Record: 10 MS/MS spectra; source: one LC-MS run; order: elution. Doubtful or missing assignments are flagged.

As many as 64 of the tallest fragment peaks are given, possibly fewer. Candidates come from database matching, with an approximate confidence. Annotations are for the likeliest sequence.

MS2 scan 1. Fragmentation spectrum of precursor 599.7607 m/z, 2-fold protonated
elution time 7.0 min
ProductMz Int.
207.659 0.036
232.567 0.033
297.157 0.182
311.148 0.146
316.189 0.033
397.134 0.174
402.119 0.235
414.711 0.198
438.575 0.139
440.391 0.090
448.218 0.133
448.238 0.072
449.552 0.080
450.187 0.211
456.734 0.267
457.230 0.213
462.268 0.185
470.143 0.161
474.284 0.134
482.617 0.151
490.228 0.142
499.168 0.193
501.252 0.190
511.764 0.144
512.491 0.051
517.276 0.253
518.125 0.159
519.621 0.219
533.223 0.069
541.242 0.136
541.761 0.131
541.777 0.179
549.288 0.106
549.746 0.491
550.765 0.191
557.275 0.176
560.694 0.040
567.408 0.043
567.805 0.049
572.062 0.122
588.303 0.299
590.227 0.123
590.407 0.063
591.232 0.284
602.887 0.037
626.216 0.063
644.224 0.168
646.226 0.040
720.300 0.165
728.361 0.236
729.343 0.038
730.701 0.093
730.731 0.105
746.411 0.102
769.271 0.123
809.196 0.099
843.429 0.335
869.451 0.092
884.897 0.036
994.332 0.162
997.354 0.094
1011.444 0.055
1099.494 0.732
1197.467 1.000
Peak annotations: y_10-H3PO4(2+) = 456.734 | y_5 = 517.276 | precursor-H3PO4(2+) = 550.765 | y_6 = 588.303 | y_8-H2O = 728.361 | y_8-NH3 = 729.343 | y_9 = 843.429
Proposed sequence: STS[Phospho]PSAAGGQQK (0.70); alternatively ST[Phospho]SPSAAGGQQK (0.10); alternatively S[Phospho]TSPSAAGGQQK (0.10)

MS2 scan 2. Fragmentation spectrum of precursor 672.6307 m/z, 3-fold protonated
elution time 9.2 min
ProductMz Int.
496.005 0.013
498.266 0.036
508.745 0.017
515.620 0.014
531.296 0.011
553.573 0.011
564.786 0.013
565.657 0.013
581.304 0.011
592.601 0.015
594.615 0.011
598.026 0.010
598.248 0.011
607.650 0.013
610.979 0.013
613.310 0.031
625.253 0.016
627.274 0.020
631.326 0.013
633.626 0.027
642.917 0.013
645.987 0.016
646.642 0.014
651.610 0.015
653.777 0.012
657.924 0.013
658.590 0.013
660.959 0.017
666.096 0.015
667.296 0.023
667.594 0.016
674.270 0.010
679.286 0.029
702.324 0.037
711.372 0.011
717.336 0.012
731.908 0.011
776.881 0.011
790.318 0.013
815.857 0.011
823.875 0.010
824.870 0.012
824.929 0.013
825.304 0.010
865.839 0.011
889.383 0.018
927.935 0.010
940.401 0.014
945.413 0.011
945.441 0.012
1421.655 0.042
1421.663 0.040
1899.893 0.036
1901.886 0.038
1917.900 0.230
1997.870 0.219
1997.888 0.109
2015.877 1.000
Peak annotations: y_4 = 498.266 | y_5-H3PO4 = 581.304 | y_5 = 679.286 | b_14-H3PO4(2+) = 823.875 | y_14(2+) = 889.383 | b_8 = 945.441 | precursor = 2015.877
Proposed sequence: HTTENKPHS[Phospho]PKT[Phospho]PEPR (0.85); alternatively anything else (0.15)

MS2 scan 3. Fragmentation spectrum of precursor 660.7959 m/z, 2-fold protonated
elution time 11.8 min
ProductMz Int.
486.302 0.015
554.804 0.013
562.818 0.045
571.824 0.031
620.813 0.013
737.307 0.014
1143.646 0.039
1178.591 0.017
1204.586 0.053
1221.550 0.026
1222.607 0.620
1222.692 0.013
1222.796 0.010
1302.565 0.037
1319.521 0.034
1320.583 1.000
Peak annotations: y_4 = 486.302 | b_6-H3PO4 = 737.307 | precursor = 1320.583
Proposed sequence: S[Phospho]RSRTS[Phospho]PITR (0.25); alternatively SRS[Phospho]RTS[Phospho]PITR (0.15); alternatively SRSRT[Phospho]S[Phospho]PITR (0.05); alternatively anything else (0.55)

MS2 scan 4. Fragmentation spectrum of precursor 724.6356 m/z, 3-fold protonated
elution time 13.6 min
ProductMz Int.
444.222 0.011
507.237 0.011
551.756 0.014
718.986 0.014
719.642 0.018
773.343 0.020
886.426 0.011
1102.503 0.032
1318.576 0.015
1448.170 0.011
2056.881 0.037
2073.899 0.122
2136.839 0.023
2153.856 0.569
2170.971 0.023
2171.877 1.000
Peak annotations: y_5 = 507.237 | y_10(2+) = 551.756 | y_7 = 773.343 | y_8 = 886.426 | y_10 = 1102.503 | y_12 = 1318.576 | precursor = 2171.877
Proposed sequence: QRGS[Phospho]ETDTDSEIHESASDK (0.60); alternatively QRGSET[Phospho]DTDSEIHESASDK (0.30); alternatively anything else (0.10)

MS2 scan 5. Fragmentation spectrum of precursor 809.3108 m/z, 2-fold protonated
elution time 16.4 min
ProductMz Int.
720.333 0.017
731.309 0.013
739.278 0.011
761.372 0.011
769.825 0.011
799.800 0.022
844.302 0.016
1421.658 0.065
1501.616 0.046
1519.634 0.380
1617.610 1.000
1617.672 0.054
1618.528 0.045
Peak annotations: y_6-NH3 = 739.278 | b_8-H2O = 844.302 | precursor = 1617.610
Proposed sequence: SGSYSGRS[Phospho]PS[Phospho]PYGR (0.10); alternatively S[Phospho]GSYSGRS[Phospho]PSPYGR (0.05); alternatively SGS[Phospho]YSGRS[Phospho]PSPYGR (0.05); alternatively S[Phospho]GSYSGRSPS[Phospho]PYGR (0.05); alternatively anything else (0.75)

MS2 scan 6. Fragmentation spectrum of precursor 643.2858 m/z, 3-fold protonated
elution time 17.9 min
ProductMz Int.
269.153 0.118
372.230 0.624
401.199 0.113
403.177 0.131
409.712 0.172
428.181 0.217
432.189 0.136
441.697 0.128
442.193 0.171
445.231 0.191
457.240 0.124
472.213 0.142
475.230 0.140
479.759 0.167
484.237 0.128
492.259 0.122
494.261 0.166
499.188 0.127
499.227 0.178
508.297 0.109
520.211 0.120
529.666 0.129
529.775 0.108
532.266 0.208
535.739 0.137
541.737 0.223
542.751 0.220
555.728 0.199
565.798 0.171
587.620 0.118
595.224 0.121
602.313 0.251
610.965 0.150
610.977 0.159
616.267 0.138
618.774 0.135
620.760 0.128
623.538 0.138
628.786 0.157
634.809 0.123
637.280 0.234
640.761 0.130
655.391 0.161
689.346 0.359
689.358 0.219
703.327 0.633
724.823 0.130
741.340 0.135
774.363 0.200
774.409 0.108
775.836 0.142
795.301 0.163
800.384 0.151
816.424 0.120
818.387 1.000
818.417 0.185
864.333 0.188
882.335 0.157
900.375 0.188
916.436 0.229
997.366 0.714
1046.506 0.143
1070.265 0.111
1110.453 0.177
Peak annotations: y_3 = 372.230 | y_8-H2O(2+) = 457.240 | y_4-NH3 = 484.237 | b_9(2+) = 499.188 | b_10(2+) = 555.728 | y_5 = 602.313 | precursor-H2O(3+) = 637.280 | y_6 = 689.346 | b_7 = 795.301 | y_7-H2O = 800.384 | y_7 = 818.387 | b_8-H2O = 864.333 | b_8 = 882.335 | b_9 = 997.366 | y_9 = 1046.506 | b_10 = 1110.453
Proposed sequence: SRPTS[Phospho]EGSDIESTEPQK (0.40); alternatively SRPT[Phospho]SEGSDIESTEPQK (0.25); alternatively S[Phospho]RPTSEGSDIESTEPQK (0.20)

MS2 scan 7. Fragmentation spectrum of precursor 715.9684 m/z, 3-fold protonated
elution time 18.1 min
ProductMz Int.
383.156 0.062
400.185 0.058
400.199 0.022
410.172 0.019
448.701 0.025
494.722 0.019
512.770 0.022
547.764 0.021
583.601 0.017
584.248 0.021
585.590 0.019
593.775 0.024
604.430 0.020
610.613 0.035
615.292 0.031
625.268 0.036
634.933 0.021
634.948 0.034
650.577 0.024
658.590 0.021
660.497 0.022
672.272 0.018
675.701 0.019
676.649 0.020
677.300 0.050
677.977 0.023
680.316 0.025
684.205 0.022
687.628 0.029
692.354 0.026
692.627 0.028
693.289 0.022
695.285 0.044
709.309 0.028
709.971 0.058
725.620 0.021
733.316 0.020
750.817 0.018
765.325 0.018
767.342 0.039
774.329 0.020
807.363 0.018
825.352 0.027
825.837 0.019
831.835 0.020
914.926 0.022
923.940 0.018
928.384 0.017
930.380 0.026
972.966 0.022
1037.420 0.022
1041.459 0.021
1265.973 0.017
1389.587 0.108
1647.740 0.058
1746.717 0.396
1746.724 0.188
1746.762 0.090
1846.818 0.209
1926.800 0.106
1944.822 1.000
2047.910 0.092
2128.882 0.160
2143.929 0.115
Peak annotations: b_4-NH3 = 383.156 | b_4 = 400.185 | internal PGEHQQ = 677.300 | y_12(2+) = 695.285 | precursor-H2O(3+) = 709.971 | y_13-H2O(2+) = 750.817 | y_17-H3PO4(2+) = 923.940 | y_12 = 1389.587 | y_15 = 1746.717 | y_17-H3PO4 = 1846.818 | y_17-H2O = 1926.800 | y_17 = 1944.822
Proposed sequence: SNPTPMEPTS[Phospho]PGEHQQNSK (0.35); alternatively SNPTPMEPTSPGEHQQNS[Phospho]K (0.20); alternatively anything else (0.45)

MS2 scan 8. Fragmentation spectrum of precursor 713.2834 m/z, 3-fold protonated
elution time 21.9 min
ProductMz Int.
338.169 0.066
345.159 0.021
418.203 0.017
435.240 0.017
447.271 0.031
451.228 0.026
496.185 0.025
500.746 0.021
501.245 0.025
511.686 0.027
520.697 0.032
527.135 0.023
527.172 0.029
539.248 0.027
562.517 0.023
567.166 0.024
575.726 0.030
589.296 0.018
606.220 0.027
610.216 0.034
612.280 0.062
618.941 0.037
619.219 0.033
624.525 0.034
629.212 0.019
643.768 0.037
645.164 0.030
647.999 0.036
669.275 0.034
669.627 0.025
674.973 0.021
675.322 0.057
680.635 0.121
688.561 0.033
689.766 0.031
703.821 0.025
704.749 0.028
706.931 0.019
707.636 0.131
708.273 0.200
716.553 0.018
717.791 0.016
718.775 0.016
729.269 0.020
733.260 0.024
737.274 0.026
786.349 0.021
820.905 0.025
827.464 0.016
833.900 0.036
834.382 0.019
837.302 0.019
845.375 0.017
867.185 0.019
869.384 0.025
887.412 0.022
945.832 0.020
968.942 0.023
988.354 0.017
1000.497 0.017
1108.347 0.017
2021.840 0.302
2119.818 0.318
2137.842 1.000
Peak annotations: y_5(2+) = 338.169 | y_3 = 451.228 | y_8(2+) = 500.746 | y_8(2+) M+1 = 501.245 | b_9-H3PO4(2+) = 520.697 | y_9-NH3(2+) = 575.726 | y_5 = 675.322 | precursor-H3PO4(3+) = 680.635 | b_6-H2O = 737.274 | y_8 = 1000.497 | precursor = 2137.842
Proposed sequence: QNC[Carbamidomethyl]SQHESS[Phospho]PDISHFER (0.30); alternatively QNC[Carbamidomethyl]S[Phospho]QHESSPDISHFER (0.15); alternatively QNC[Carbamidomethyl]SQHES[Phospho]SPDISHFER (0.15); alternatively anything else (0.40)

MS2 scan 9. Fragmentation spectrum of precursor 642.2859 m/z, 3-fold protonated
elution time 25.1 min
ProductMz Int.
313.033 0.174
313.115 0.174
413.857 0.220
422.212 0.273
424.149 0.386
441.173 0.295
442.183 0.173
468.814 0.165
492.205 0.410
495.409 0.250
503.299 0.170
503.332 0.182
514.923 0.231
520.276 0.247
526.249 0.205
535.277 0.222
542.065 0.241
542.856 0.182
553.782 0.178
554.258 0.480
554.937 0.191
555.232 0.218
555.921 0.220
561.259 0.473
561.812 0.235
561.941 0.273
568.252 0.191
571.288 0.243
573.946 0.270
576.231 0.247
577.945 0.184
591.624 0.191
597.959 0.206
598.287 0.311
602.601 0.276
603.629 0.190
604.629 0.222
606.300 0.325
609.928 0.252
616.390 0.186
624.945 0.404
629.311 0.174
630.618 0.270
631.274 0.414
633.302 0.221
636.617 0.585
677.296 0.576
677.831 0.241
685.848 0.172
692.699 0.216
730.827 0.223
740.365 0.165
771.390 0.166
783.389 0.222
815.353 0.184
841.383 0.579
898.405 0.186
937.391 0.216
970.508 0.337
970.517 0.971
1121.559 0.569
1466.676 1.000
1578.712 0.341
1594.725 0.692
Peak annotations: b_3-H2O = 313.115 | b_4-H2O = 441.173 | y_5 = 503.299 | y_10-H3PO4(2+) = 520.276 | b_5-H2O = 554.258 | b_5-NH3 = 555.232 | y_15(3+) = 561.259 | precursor-NH3(3+) = 636.617 | y_12(2+) = 677.296 | y_15(2+) = 841.383 | y_16(2+) = 898.405 | y_9 = 970.517 | y_13 = 1466.676 | y_14 = 1594.725
Proposed sequence: ENSQLDTS[Phospho]PPC[Carbamidomethyl]LGGNKK (0.95)

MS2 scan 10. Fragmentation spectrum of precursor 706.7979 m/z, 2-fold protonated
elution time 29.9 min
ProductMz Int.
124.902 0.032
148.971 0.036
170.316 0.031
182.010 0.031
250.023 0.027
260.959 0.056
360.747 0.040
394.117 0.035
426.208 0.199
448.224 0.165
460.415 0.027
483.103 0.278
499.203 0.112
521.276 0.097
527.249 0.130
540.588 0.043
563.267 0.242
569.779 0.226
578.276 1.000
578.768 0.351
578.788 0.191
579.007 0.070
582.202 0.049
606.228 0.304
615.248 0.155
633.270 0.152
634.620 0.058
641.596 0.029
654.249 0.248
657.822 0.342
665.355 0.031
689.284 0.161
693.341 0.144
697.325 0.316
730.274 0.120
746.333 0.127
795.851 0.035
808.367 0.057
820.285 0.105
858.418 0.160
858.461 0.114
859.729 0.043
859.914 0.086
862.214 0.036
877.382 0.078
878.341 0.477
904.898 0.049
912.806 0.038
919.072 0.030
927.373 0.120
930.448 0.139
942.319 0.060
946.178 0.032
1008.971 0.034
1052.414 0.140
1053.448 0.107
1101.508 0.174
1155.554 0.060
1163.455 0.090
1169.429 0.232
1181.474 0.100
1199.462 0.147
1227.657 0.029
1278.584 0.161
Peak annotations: b_4 = 448.224 | precursor-H3PO4(2+) = 657.822 | y_7-H3PO4 = 693.341 | y_8 = 878.341 | y_10 = 1052.414 | y_11-H3PO4 = 1101.508 | b_11-H2O = 1163.455 | b_11 = 1181.474 | y_11 = 1199.462
Proposed sequence: NVFSSSGTSFS[Phospho]GR (0.50); alternatively NVFSSSGTS[Phospho]FSGR (0.30); alternatively NVFSSSGT[Phospho]SFSGR (0.15)

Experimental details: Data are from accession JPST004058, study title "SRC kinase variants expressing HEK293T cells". Origin (species): Homo sapiens. The peptides result from digestion with trypsin.